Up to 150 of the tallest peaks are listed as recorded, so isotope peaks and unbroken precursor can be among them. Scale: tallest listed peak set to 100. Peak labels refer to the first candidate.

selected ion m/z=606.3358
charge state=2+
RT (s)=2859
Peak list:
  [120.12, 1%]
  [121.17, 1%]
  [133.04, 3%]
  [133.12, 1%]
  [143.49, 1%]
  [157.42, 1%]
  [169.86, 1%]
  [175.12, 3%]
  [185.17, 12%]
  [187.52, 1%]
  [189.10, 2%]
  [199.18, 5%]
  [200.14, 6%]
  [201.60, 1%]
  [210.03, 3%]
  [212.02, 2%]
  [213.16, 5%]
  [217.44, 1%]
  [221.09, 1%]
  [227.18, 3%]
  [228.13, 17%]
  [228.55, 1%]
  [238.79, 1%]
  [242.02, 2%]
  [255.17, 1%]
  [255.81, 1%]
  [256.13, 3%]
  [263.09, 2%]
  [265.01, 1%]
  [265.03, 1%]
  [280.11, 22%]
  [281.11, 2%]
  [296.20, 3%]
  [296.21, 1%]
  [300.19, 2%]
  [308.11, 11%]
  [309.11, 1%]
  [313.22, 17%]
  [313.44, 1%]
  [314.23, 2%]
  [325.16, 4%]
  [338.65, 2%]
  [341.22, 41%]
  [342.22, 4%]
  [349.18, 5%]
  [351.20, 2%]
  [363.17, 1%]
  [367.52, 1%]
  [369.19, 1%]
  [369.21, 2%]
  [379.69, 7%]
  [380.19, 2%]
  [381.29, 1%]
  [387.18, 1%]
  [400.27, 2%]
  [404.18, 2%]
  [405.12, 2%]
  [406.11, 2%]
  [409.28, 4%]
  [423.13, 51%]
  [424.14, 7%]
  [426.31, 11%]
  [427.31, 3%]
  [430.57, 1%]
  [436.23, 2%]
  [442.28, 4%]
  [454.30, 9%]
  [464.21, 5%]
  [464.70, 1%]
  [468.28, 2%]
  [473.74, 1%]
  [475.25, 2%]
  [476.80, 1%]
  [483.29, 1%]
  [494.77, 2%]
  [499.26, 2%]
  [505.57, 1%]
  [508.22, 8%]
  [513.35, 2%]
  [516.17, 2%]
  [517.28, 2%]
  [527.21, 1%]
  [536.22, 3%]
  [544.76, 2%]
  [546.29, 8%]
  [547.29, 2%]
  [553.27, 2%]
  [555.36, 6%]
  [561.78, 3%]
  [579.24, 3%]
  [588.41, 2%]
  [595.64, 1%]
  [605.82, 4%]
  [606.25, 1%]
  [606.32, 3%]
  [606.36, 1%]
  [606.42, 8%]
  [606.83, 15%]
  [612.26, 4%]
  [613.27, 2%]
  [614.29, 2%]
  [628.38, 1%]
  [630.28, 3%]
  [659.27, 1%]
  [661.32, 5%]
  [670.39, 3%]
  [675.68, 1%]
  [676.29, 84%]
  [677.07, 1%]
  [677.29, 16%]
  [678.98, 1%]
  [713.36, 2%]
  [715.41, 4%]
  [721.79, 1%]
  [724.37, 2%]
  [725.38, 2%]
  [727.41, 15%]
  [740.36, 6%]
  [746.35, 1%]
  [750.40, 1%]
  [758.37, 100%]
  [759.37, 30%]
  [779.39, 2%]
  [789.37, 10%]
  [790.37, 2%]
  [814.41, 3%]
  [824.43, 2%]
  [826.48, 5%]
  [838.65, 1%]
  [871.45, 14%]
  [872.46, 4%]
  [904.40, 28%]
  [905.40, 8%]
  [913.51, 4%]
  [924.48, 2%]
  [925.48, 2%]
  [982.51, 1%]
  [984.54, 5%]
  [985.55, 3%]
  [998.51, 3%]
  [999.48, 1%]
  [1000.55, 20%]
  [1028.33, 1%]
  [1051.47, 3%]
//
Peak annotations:
y4 475.25
y5 +A 546.29
y6 +D 661.32
y7 +P 758.37
y7++ 379.69
y8 +I 871.45
y8++ 436.23
y9 +I 984.54
b3 +GGI 228.13
b4 +I 341.22
b5 +I 454.30
y3-NH3 387.18
y7-H2O 740.36
a3 200.14
a4 313.22
a5 426.31
internal PDAAQE 612.26
a4 isotope 314.23
b4 isotope 342.22
y7++ isotope 380.19
a5 isotope 427.31
y5 isotope 547.29
internal PDAAQE isotope 613.27
y7 isotope 759.37
y8 isotope 872.46
y9 isotope 985.55
Candidates:
* GGIIIPDAAQEK, probability 99%
PTMs: none; Molecular formula: C53H90N14O18; Calculated mass: 1210.6558 Da; Error: +1.1 ppm; Protein's organism: Dehalococcoides mccartyi; Order not shown by the fragments: G1-I3, A9-K12
Likely co-fragmented peptide: C[+57.0215]FDIPDDSSR (2+, m/z 606.26): y1 175.12, b2 308.11, y3 349.18, b3 423.13, y4 464.21, b4 536.22, y5 579.24, y6 676.29, y7 789.37, y8 904.40, y9 1051.47

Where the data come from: In terms of species, the sample is from Dehalococcoides mccartyi CBDB1. Sample conditions: strain: CBDB1; material: cells; medium: carbonate-buffered synthetic medium with acetate, hydrogen and 1,2,3-trichlorobenzene. enzyme=trypsin.